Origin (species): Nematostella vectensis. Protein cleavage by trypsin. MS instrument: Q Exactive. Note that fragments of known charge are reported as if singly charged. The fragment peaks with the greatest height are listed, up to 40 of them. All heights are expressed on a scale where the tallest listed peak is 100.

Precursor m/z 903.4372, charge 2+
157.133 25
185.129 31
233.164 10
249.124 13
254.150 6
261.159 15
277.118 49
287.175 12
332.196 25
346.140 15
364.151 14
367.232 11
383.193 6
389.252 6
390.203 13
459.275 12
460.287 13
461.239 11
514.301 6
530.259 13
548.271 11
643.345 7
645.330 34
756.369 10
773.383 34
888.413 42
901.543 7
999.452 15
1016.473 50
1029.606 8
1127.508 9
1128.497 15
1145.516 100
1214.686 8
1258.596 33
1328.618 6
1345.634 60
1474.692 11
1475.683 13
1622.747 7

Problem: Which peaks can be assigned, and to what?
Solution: y(6) = 645.330; y(7) +Q = 773.383; y(8) +D = 888.413; y(9) +Q = 1016.473; y(10) +E = 1145.516; y(11) +I = 1258.596; y(12) +S = 1345.634; b(2) +AL = 185.129; b(3) +F = 332.196; b(4) +E = 461.239; b(5) +S = 548.271; y(7)-NH3 = 756.369; y(9)-NH3 = 999.452; y(10)-H2O = 1127.508; y(10)-NH3 = 1128.497; b(5)-H2O = 530.259; b(6)-H2O = 643.345; a(2) = 157.133; LF-CO internal = 233.164; FE-CO internal = 249.124; LF internal = 261.159; FE internal = 277.118; FES-H2O internal = 346.140; FES internal = 364.151; LFE internal = 390.203

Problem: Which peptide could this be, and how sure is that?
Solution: ALFESIEQDQGERGNL [0.99]

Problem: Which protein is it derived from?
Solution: HNF-HNF class homeobox protein (Q0ZRG4), residues 858 to 873.